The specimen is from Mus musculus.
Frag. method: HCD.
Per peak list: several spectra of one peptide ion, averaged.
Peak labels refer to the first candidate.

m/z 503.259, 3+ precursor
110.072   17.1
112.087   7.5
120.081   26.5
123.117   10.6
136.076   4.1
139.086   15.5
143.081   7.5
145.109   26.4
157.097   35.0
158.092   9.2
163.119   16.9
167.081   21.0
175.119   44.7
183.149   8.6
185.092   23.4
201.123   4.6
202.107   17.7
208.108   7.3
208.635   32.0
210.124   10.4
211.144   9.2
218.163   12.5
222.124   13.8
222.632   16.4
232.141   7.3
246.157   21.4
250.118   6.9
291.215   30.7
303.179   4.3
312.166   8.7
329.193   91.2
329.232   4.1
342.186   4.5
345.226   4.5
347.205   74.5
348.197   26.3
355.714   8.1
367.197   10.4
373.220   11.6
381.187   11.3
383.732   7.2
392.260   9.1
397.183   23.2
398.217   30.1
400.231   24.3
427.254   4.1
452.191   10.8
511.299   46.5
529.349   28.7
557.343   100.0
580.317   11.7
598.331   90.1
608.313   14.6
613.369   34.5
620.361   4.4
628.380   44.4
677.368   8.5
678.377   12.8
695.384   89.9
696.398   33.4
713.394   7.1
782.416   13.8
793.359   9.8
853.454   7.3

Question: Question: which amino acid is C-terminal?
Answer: Arginine [R].

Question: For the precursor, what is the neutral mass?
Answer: 1506.755 Da [(m/z − 1.00728) × 3].

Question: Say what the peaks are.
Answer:
- 112.087: immonium R-NH3
- 145.109: tag ion
- 157.097: internal SP-CO
- 158.092: y1-NH3
- 167.081: internal SP-H2O
- 175.119: y1
- 183.149: internal PL-CO
- 185.092: internal SP
- 201.123: internal SL
- 211.144: internal PL
- 218.163: a1
- 232.141: y2
- 246.157: b1
- 312.166: y3-NH3
- 329.193: y3
- 347.205: b2
- 348.197: y7-H3PO4++
- 397.183: y7++
- 398.217: y4-H3PO4
- 511.299: y5-H3PO4
- 529.349: a4
- 557.343: b4
- 598.331: y6-H3PO4
- 628.380: b5
- 695.384: y7-H3PO4
- 696.398: y7-H3PO4 iso1
- 782.416: y8-H3PO4
- 793.359: y7
- 853.454: y9-H3PO4

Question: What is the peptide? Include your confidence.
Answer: (itraq4)-TTPLASPSLS(ph)PGR [almost certain]

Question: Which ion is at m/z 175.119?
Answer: m/z 175.119 represents y1, namely the last residue (R), charge 1+.

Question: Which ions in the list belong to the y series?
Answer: y1, y2, y3 and y7.

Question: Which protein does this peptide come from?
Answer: Protein ELYS (Ahctf1, Q8CJF7), residues 1209 to 1221.